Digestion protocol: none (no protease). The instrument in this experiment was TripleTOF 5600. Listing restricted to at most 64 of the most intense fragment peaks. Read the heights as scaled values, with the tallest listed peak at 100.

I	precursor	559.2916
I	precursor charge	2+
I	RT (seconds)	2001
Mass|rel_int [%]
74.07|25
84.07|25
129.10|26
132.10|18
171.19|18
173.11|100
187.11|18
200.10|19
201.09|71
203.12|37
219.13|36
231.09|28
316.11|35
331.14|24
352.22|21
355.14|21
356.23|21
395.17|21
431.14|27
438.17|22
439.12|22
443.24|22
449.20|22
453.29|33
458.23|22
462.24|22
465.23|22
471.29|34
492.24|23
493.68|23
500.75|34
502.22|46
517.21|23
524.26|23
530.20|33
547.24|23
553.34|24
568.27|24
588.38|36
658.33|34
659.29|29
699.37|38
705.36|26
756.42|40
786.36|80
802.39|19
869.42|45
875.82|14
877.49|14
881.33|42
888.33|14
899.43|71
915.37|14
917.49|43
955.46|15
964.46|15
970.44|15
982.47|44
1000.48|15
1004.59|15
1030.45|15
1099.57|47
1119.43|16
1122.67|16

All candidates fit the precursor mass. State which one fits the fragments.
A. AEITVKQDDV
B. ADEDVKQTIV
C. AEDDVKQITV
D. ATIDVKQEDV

C

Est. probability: 0.99
Ion assignments: {"219.13": "y(2)", "588.38": "y(5)", "917.49": "y(8)", "201.09": "b(2)", "316.11": "b(3)", "431.14": "b(4)", "786.36": "b(7)", "1000.48": "b(9)", "500.75": "b(9)^2", "443.24": "y(4)-17", "982.47": "b(9)-18", "492.24": "b(9)-17^2", "356.23": "int(VKQ)", "458.23": "int(DDVK)", "471.29": "int(KQIT)"}